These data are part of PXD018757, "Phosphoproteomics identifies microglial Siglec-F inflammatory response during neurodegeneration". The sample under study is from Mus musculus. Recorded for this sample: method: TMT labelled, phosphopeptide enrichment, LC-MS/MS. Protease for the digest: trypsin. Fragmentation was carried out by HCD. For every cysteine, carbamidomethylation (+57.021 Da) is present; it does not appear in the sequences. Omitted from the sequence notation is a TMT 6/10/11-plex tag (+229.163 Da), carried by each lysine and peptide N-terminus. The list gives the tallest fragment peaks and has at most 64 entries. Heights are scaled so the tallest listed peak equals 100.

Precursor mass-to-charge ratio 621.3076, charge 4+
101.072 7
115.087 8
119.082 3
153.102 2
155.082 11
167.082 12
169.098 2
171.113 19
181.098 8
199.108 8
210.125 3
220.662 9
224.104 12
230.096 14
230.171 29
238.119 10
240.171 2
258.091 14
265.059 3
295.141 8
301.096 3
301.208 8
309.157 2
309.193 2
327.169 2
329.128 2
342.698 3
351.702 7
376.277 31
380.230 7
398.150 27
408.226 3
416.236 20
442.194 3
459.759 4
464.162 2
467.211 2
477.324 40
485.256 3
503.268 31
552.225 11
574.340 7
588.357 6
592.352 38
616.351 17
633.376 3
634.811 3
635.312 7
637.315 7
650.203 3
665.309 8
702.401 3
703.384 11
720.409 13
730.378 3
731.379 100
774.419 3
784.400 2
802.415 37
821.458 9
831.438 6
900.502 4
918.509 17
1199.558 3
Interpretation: ADSLDAPCAS(ph)PGLPTQDTK
How sure: almost certain
Modified residues: phosphorylation on S10
Theoretical neutral mass: 2481.1864 Da
Mass error: +6.0 ppm
Matched intensity: 77%
Bonds covered: 12 of 18
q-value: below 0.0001
Measured neutral mass: 2481.201 Da
Order not fixed by the main ion series: P7-L13
Assigned peaks: 376.277 is y1, 477.324 is y2, 592.352 is y3, 720.409 is y4, 821.458 is y5, 918.509 is y6, 459.759 is y6²⁺, 301.208 is b1, 416.236 is b2, 503.268 is b3, 616.351 is b4, 731.379 is b5, 802.415 is b6, 574.340 is y3-H2O, 702.401 is y4-H2O, 703.384 is y4-NH3, 351.702 is y4-H2O²⁺, 900.502 is y6-H2O, 485.256 is b3-H2O, 784.400 is b6-H2O, 1199.558 is b10-H3PO4, 588.357 is a4, 774.419 is a6, 155.082 is PG internal, 169.098 is AP internal, 171.113 is GL internal, 181.098 is PT-H2O internal, 199.108 is PT internal, 230.096 is PC-CO internal, 258.091 is PC internal, 265.059 is S(ph)P internal, 309.157 is PTQ-H2O internal, 327.169 is PTQ internal, 329.128 is APC internal, 442.194 is PTQD internal, 650.203 is PCAS(ph)PG internal, 101.072 is immonium Q, 230.171 is whole tag